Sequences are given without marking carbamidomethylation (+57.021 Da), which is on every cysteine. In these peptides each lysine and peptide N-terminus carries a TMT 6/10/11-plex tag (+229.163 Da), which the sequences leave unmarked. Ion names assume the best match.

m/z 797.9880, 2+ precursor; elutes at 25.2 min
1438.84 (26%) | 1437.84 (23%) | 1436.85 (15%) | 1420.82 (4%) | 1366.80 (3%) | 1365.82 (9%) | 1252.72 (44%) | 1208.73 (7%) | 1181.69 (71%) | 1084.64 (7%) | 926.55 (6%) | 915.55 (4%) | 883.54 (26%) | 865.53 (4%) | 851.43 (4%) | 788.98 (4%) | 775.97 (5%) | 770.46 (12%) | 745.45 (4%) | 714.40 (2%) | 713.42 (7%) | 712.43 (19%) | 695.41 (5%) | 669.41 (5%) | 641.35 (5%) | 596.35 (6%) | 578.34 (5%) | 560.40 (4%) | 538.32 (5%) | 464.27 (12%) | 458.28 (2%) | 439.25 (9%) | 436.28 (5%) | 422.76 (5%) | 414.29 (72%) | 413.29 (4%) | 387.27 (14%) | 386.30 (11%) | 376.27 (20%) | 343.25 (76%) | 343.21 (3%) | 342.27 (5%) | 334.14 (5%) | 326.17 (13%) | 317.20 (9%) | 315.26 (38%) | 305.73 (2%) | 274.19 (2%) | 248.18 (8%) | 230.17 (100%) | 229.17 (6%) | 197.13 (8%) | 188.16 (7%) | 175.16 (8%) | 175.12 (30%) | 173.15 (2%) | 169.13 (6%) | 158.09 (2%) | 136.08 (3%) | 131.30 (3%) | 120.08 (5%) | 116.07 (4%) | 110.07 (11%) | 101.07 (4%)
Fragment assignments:
* 175.12 = y(1) +R
* 274.19 = y(2) +V
* 387.27 = y(3) +L
* 712.43 = y(6) +PVE
* 1084.64 = y(10)
* 1181.69 = y(11) +P
* 1252.72 = y(12) +A
* 343.25 = b(1) +I
* 414.29 = b(2) +A
* 669.41 = b(5) +PGT
* 770.46 = b(6) +T
* 883.54 = b(7) +I
* 158.09 = y(1)-NH3
* 695.41 = y(6)-NH3
* 865.53 = b(7)-H2O
* 315.26 = a(1)
* 386.30 = a(2)
* 788.98 = p-H2O^2
* 169.13 = internal-PV-CO
* 197.13 = internal-PV
* 326.17 = internal-PVE
* 439.25 = internal-IPVE
* 538.32 = internal-PVELV
* 230.17 = intact tag
Proposed sequence: IAPGTTIPVELVR (high, 99%)
PTMs: only the fixed ones
Formula: C70[13C]4H128N17[15N]O20
Backbone bonds with an ion: 9 of 12
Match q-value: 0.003
Measured neutral mass: 1593.961 Da
Peptide ends: one end was not made by the enzyme

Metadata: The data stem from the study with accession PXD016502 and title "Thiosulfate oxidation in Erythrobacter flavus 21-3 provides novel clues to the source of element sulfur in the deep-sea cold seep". Sample origin: Qipengyuania flava. Cells lysed in 8 M urea with sonication, reduced, alkylated and digested with trypsin; TMT labelled; high-pH reversed-phase fractionation into 18 fractions; nanoLC-MS/MS on a Q Exactive Plus with an EASY-nLC 1000. Sample conditions: strain: 21-3; genome: CP032228; material: cells; genotype: wild type; medium: 2216E marine broth in artificial seawater. Digestion enzyme: trypsin. Setup: Q Exactive Plus, HCD.